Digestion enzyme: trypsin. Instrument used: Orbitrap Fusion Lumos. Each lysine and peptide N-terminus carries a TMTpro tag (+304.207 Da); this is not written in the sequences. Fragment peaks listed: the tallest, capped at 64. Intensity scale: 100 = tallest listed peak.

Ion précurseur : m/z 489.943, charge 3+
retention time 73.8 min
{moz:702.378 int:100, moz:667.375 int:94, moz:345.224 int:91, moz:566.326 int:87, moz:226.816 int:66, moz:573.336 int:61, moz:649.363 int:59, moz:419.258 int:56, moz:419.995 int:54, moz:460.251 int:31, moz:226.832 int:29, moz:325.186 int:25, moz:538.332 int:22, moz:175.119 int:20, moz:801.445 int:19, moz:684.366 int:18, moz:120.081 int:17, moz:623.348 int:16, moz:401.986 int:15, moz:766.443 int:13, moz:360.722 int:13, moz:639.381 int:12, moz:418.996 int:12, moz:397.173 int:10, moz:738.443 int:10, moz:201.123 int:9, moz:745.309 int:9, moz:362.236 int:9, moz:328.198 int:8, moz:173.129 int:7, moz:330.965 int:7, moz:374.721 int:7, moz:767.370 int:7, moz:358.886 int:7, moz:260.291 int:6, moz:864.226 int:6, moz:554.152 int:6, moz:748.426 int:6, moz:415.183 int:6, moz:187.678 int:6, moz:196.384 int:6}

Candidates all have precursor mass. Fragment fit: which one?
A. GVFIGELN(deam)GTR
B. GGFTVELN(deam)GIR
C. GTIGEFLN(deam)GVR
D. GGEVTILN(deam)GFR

Option B, GGFTVELN(deam)GIR.

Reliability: confident
Fragment annotation: 702.38 = y6, 667.38 = b4, 345.22 = y3, 566.33 = b3, 573.34 = y5, 649.36 = b4-H2O, 419.26 = b2, 460.25 = y4, 538.33 = a3, 175.12 = y1, 801.45 = y7, 684.37 = y6-H2O, 120.08 = immonium F, 766.44 = b5, 639.38 = a4, 738.44 = a5, 201.12 = internal TV, 362.24 = b1, 328.20 = y3-NH3, 173.13 = internal TV-CO, 748.43 = b5-H2O, 415.18 = internal ELN(deam)G